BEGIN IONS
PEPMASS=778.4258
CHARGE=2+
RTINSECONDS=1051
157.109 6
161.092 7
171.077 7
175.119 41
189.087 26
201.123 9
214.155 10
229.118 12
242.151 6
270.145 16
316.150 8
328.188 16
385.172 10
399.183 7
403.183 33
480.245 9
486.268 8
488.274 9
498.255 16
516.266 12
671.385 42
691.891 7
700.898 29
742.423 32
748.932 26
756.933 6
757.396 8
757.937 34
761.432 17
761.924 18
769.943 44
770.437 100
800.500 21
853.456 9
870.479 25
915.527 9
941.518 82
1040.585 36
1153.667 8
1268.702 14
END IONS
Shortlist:
1) STVDLVAQAPVGKDR 99%
Modified residues: none; Elemental formula: C66H114N20O23; Calculated monoisotopic mass: 1554.8366 Da; Error: +0.3 ppm; Explained intensity: 57%; Protein: DUF4398 domain-containing protein (NITMOv2_0279, A0A0K2G6Y9); Species: Nitrospira moscoviensis; Observed mass: 1554.837 Da; Residues the ladder does not order: S1-T2, P10-D14
Fragment annotation:
y(9): 941.518
y(6): 671.385
y(1): 175.119
y(10): 1040.585
b(4): 403.183
y(7): 742.423
b(2): 189.087
y(8): 870.479
b(3)-H2O: 270.145
b(5)-H2O: 498.255
internal VDL: 328.188
y(12): 1268.702
b(5): 516.266
internal DL: 229.118
b(4)-H2O: 385.172
y(8)-NH3: 853.456
a(5): 488.274
internal TV: 201.123
internal TVD: 316.150
y(11): 1153.667
a(2): 161.092
b(2)-H2O: 171.077
y(1)-H2O: 157.109
Likely co-fragmented peptide: RLSERDQLIGTLR/2 at m/z 778.95, with b(4) 486.268, b(6) 757.396, y(7) 800.500, y(8) 915.527

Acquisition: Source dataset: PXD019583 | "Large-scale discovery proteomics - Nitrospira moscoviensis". Organism(s): Nitrospira moscoviensis. Sample conditions: strain: M-1; genome: NZ_CP011801.1; material: cells; medium: NOB mineral salts medium with nitrite; setting: membrane bioreactor, steady state; extract: membrane protein fraction (DDM solubilised). Protein cleavage by trypsin. For these measurements the instrument was Q Exactive.